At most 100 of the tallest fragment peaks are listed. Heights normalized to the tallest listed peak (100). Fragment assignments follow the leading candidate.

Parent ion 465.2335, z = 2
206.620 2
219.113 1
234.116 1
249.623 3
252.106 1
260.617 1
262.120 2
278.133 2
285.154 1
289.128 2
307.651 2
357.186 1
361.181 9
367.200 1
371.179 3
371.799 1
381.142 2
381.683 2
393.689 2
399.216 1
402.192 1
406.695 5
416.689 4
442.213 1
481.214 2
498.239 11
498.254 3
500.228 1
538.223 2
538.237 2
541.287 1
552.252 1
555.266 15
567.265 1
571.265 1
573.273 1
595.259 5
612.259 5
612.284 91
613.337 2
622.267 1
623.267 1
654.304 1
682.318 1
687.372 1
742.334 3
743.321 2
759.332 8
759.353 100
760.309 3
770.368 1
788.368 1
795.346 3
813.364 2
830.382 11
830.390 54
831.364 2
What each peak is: 361.181 y3 +EGR, 498.239 y4 +H, 249.623 y4^2, 555.266 y5 +G, 278.133 y5^2, 612.284 y6 +G, 759.353 y7 +F, 830.390 y8 +A, 481.214 y4-NH3, 538.237 y5-NH3, 595.259 y6-NH3, 742.334 y7-NH3, 371.179 y7-H2O^2, 813.364 y8-NH3, 406.695 y8-H2O^2, 357.186 b4-H2O, 219.113 int. AF, 252.106 int. GGH, 262.120 int. FGG
Putative peptide: VAFGGHEGR, very high, 99%
Modifications: none
Calculated mass: 928.4515 Da
Intensity explained: 80%
Bond coverage: 6 of 8
Protein: S-adenosylmethionine:tRNA ribosyltransferase-isomerase (queA, B8GVF3)
Taxon: Caulobacter vibrioides
Precursor neutral mass: 928.452 Da

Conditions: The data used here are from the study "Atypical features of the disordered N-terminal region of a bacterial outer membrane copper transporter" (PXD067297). This sample is of Caulobacter vibrioides NA1000 origin. Sample details: strain: NA1000; medium: PYE. Enzyme: trypsin. Acquisition instrument: timsTOF Pro.